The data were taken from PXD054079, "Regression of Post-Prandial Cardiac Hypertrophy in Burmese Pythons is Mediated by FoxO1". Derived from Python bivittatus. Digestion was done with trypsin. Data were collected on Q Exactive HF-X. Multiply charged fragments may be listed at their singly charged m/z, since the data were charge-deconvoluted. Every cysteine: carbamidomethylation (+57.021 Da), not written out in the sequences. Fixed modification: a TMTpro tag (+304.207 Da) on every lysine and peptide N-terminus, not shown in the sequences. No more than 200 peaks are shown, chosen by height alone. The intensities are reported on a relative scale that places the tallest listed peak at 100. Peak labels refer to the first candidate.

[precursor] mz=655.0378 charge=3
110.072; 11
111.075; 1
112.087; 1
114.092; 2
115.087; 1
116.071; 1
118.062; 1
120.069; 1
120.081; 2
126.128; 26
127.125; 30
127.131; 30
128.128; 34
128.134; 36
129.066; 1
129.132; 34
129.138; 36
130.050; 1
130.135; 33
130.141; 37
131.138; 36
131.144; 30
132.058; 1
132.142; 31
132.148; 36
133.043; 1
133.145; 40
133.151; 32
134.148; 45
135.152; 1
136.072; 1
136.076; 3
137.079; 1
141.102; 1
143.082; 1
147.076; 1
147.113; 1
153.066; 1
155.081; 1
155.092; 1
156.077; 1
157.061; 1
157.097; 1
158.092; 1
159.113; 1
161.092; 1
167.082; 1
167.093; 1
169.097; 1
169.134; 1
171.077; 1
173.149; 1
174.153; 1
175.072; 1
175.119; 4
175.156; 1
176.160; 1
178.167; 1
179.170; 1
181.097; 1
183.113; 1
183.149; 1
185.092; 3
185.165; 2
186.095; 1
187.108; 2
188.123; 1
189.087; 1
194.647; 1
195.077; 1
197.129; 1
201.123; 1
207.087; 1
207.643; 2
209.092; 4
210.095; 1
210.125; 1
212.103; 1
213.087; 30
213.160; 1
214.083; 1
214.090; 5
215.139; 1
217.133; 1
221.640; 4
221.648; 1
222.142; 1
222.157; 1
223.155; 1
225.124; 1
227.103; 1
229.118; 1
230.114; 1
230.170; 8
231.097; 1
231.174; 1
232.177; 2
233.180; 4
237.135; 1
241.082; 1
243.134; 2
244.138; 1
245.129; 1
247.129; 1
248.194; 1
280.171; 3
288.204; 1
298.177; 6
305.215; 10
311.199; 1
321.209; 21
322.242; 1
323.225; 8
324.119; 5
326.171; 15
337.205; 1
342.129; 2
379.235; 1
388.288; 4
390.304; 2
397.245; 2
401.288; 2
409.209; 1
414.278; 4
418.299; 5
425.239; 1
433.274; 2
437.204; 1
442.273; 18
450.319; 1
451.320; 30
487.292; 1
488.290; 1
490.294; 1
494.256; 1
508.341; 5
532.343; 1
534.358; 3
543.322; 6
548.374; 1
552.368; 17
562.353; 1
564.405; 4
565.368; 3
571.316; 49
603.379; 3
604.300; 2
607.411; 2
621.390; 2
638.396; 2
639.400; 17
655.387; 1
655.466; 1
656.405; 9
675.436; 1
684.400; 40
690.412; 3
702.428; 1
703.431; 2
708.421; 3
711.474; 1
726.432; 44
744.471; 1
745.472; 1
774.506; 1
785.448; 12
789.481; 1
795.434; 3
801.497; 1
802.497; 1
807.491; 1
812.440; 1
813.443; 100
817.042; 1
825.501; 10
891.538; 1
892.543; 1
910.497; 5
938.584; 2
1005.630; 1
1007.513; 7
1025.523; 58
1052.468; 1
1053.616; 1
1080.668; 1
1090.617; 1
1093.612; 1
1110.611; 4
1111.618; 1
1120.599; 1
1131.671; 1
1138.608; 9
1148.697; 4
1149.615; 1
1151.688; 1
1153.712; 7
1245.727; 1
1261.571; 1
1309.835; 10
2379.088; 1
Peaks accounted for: y(1) +K = 451.320, y(2) +T = 552.368, y(3) +S = 639.400, y(4) +S = 726.432, y(5) +V = 825.501, y(6) +L = 938.584, y(7) +D = 1053.616, b(1) +H = 442.273, b(1)++ = 221.640, b(2) +E = 571.316, b(3) +L = 684.400, b(4) +E = 813.443, b(5) +P = 910.497, b(6) +D = 1025.523, b(7) +L = 1138.608, y(2)-H2O = 534.358, y(3)-H2O = 621.390, y(3)-H2O++ = 311.199, y(4)-H2O = 708.421, y(5)-H2O = 807.491, b(4)-H2O = 795.434, b(6)-H2O = 1007.513, b(7)-H2O = 1120.599, a(1) = 414.278, a(2) = 543.322, a(4) = 785.448, a(7) = 1110.611, int(SS-CO) = 147.076, int(SS-H2O) = 157.061, int(VS-CO) = 159.113, int(ST-CO) = 161.092, int(VS-H2O) = 169.097, int(ST-H2O) = 171.077, int(SS) = 175.072, int(PD-CO) = 185.092, int(LV-CO) = 185.165, int(VS) = 187.108, int(ST) = 189.087, int(DL-CO) = 201.123, int(EP-H2O) = 209.092, int(PD) = 213.087, int(LV) = 213.160, int(EL-CO) = 215.139, int(EL-H2O) = 225.124, int(EP) = 227.103, int(DL) = 229.118, int(EL) = 243.134, int(EPD-H2O) = 324.119, int(PDL) = 326.171, int(EPD) = 342.129, int(PDLV) = 425.239, imm(H) = 110.072, whole tag = 305.215, reporter = 126.128, reporter = 127.125, reporter = 127.131, reporter = 128.128, reporter = 128.134, reporter = 129.132, reporter = 129.138, reporter = 130.135, reporter = 130.141, reporter = 131.138, reporter = 131.144, reporter = 132.142, reporter = 132.148, reporter = 133.145, reporter = 133.151, reporter = 134.148, reporter = 135.152, imm(H) isotope = 111.075, int(PD-CO) isotope = 186.095, int(EP-H2O) isotope = 210.095, int(PD) isotope = 214.090, b(1)++ isotope = 222.142, int(EL) isotope = 244.138, a(7) isotope = 1111.618
Likeliest peptide: HELEPDLVSSTK
P(correct): 99%
Mods: only the fixed ones; Elemental formula: C74[13C]14H145N17[15N]4O28; Calculated monoisotopic mass: 1962.0919 Da; Matched intensity: 85%; From protein: Sideroflexin-4 (SFXN4, A0A9F2PNI6); Species: Python bivittatus